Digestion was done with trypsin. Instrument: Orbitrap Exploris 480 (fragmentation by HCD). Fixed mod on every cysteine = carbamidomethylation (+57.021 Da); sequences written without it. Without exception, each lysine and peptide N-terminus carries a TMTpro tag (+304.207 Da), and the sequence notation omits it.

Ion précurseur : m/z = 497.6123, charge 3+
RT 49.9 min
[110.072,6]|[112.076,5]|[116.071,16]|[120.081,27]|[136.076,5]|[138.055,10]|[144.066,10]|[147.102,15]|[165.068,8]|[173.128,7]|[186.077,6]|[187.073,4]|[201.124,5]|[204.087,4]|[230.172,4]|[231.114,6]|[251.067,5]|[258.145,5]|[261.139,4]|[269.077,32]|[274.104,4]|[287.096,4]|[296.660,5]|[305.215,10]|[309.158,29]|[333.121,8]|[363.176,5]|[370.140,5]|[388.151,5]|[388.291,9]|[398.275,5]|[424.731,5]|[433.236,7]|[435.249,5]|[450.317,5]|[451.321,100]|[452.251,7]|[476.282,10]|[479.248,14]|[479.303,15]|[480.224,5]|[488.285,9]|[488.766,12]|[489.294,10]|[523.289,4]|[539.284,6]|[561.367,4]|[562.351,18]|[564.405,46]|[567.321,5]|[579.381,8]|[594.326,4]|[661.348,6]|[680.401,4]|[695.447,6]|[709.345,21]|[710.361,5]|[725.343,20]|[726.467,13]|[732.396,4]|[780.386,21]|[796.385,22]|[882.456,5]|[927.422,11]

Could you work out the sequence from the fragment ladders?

The precursor ion (m/z 497.6123, charge 3+) has a neutral mass of 1489.815 Da.

Take water plus a proton (19.018) as the start and read the y series from the C-terminus:
y1 451.321: +432.303 = K(+304.21)
y2 564.405: +113.084 = L/I
y3 695.447: +131.042 = M
Subtract the last y ion from the whole peptide (MH+): 795.38 = a stretch of undetermined residues

b ladder from the N-terminus, baseline proton = 1.007:
b1 452.251: +451.244 = M(+15.99) with the terminal +304.21
b2 539.284: +87.033 = S
b4 725.343: +186.059 = tentatively A + D, or E + G, order unknown
b5 796.385: +71.042 = A
b6 927.422: +131.037 = M
Beyond the last b ion, up to the whole peptide (MH+, less water): 545.39 = tentatively K(+304.21) + L/I, order unknown

These singly charged ions give only part of the sequence: M[Oxidation]S<186.059>AMLK. Each L may be isoleucine.

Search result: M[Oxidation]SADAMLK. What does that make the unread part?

AD weighs 186.064, for the gap of 186.059.
Calculated mass 1489.813 Da; observed 1489.815 Da.

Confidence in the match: secure
Interpreted peaks:
- int(SAD), 274.10
- intact tag, 305.22
- y1, 451.32
- b1, 452.25
- precursor-CH4SO³⁺, 476.28
- b2, 539.28
- y2, 564.41
- b4-CH4SO, 661.35
- y3, 695.45
- b4, 725.34
- b5-CH4SO, 732.40
- b5, 796.39
- b6, 927.42